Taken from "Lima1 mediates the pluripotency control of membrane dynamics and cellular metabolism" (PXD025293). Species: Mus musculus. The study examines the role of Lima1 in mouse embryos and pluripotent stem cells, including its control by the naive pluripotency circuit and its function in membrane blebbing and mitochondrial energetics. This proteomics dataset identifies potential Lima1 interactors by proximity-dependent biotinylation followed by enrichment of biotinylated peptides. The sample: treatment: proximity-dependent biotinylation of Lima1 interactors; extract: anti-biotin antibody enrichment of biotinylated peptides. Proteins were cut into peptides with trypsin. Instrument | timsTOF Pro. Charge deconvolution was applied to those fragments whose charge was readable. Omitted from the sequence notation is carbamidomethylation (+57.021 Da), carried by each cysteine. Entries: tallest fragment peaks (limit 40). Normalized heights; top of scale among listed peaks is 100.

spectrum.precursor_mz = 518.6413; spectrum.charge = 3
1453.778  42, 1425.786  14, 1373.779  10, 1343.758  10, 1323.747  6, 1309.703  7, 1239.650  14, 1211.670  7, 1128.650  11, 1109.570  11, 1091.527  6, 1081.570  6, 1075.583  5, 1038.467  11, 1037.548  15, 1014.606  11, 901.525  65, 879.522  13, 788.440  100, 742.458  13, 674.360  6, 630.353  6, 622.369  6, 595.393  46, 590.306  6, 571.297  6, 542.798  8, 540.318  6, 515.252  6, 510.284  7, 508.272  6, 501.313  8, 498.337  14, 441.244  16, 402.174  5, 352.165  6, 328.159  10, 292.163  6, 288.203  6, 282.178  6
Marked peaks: 288.203 y2; 328.159 internal-NVN; 402.174 internal-GT(-18.01)FN; 441.244 internal-INVN; 501.313 y4; 540.318 b5; 788.440 y7; 901.525 y8; 1014.606 y9; 1128.650 y10; 1323.747 y12-H2O
Candidate sequences:
1) VINVNLIGT(-18.01)FNVIR | low, 40%
2) none of these | low, 60%